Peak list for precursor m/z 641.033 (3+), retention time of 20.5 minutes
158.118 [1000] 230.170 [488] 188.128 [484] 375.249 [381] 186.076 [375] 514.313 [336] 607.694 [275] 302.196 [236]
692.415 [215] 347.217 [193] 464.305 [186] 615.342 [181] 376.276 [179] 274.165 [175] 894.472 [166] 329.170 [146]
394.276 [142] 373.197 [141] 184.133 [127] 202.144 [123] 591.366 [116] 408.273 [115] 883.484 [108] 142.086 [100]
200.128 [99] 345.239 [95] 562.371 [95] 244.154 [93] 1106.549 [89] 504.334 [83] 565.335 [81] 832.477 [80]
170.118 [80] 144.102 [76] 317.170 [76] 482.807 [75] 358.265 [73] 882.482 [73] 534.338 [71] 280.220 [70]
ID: (tmt)-K(tmt)K(succ)PDSDTSQK(tmt)
ID confidence: 90%
Runners-up: none close
PTMs: a TMT 6/10/11-plex tag on the N-terminus, a TMT 6/10/11-plex tag on K1, succinylation on K2 and a TMT 6/10/11-plex tag on K10; Formula: C74[13C]12H144N17[15N]3O28; Monoisotopic mass: 1920.0773 Da; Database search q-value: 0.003; Precursor neutral mass: 1920.077 Da
Interpreted peaks: 230.17 cleaved tag | 514.31 b4++ | 692.42 y4 | 615.34 b6++ | 376.28 y1 | 894.47 y6 | 591.37 y3 | 408.27 b2++ | 244.15 y2-NH3++ | 1106.55 y8 | 504.33 y2 | 358.27 y1-H2O

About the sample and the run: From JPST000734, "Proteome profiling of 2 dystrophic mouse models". The sample material stems from Mus musculus. Conditions of this sample: strain: C57BL/6 background; material: tibialis anterior muscle; health: mixed: healthy and Duchenne muscular dystrophy models; multiplexed genotypes: wild type, mdx, mdx52 (3 mice each); fraction: IEF fraction 52. The protease used was trypsin. Acquisition: HCD on Q Exactive.